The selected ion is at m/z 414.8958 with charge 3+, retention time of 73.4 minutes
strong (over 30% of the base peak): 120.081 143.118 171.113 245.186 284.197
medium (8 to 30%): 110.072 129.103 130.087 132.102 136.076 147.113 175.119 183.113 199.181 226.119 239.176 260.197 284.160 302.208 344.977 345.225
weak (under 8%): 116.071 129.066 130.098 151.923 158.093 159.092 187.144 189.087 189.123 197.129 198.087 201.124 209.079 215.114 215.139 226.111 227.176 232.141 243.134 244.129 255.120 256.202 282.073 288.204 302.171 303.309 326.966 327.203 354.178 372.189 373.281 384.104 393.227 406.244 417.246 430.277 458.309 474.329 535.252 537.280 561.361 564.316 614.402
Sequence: DKQYFSTLIK
P(correct): 0.99
PTMs: none; Molecular formula: C58H91N13O17; Intensity explained: 27%; Bonds covered: 8 of 9; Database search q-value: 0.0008; Taxon: Mus musculus; Precursor neutral mass: 1241.666 Da; Order not fixed by the main ion series: D1-K2
Fragment ions: Imm-F 120.08; Imm-Y 136.08; y1-H2O 129.10; y1 147.11; y1-NH3 130.09; y2 260.20; internal STL-H2O 284.16; b2-H2O 226.12; y3++ 187.14; b3 372.19; y5 561.36; y3 373.28; b4 535.25; y4 474.33; b2 244.13; internal STL 302.17; b3-H2O 354.18

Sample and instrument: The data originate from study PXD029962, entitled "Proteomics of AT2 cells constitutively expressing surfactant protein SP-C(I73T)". This sample is of Mus musculus origin. Recorded for this sample: strain: C57BL/6J; material: isolated lung alveolar type 2 cells; genotype: Sftpc I73T knock-in with Emc3 deletion in AT2 cells (I73T/CreERT;Emc3 flox/flox). Digestion enzyme: trypsin. For these measurements the instrument was Q Exactive HF and fragmentation was done by HCD.